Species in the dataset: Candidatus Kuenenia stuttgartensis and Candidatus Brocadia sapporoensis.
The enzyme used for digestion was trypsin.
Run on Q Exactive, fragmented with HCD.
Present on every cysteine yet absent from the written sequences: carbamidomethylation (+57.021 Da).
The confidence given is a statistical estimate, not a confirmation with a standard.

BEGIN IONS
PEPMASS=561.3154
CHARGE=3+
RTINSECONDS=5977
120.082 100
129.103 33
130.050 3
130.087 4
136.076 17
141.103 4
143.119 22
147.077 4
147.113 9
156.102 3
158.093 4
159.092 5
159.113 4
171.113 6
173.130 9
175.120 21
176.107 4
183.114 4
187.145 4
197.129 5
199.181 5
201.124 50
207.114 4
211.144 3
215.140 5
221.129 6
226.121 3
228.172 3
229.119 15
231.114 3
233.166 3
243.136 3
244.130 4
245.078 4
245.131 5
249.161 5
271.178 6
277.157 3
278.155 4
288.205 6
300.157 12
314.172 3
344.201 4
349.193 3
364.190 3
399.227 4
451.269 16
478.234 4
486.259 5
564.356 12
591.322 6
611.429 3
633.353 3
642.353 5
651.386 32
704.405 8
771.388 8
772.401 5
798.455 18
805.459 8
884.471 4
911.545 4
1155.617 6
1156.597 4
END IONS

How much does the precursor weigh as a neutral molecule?
That works out to 1680.924 Da: (m/z − 1.00728) × 3.

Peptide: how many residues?
Peptide length = 14 residues.

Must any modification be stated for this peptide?
No reportable modification.

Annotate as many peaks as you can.
120.082 is imm F | 201.124 is a2 | 651.386 is y5 | 143.119 is internal-AV-CO | 175.120 is y1 | 798.455 is y6 | 136.076 is imm Y | 451.269 is y3 | 229.119 is b2 | 300.157 is b3 | 564.356 is y4 | 771.388 is b7 | 171.113 is internal-AV | 288.205 is y2 | 1155.617 is y9 | 271.178 is y2-NH3 | 215.140 is internal-EI-CO | 486.259 is internal-KDEI | 642.353 is b6 | 249.161 is internal-LY-CO | 884.471 is b8 | 399.227 is b4 | 245.078 is internal-DE | 244.130 is internal-KD | 158.093 is y1-NH3 | 911.545 is y7 | 364.190 is internal-SLY | 633.353 is y10-H2O²⁺ | 243.136 is internal-EI | 228.172 is internal-VK | 277.157 is internal-LY

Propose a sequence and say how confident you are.
DLAVKDEIFSLYLR 99%